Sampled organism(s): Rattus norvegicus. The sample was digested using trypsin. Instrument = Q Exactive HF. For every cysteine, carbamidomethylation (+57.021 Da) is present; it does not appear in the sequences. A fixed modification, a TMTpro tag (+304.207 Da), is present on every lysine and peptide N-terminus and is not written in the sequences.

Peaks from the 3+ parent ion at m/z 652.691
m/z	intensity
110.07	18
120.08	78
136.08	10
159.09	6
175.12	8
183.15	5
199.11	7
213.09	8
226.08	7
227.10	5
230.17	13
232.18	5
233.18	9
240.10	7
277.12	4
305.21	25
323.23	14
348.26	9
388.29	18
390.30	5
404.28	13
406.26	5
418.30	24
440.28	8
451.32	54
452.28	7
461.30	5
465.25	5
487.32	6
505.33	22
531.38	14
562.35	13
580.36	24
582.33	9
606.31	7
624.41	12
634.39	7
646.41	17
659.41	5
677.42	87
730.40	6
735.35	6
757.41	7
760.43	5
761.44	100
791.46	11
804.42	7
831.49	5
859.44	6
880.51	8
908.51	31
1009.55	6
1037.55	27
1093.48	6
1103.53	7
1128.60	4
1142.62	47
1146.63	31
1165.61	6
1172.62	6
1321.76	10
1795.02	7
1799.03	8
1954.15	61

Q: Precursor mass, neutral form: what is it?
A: Evaluating 3 × (m/z − 1.00728) gives 1955.051 Da.

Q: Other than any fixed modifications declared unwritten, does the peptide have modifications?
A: No modifications to list.

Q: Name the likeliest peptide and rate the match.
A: LLDDFEQNPEK
Estimated probability: 99%
Alternative assignments: n/a

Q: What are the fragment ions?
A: immonium F (120.08); int(PE-28) (199.11); int(PE) (227.10); int(FE) (277.12); tag ion (305.21); a1 (390.30); b1 (418.30); y1 (451.32); b2 (531.38); y2-18 (562.35); y2 (580.36); b3 (646.41); y3-18 (659.41); y3 (677.42); b4 (761.44); y4 (791.46); a5 (880.51); b5 (908.51); a6 (1009.55); b6 (1037.55); b7 (1165.61)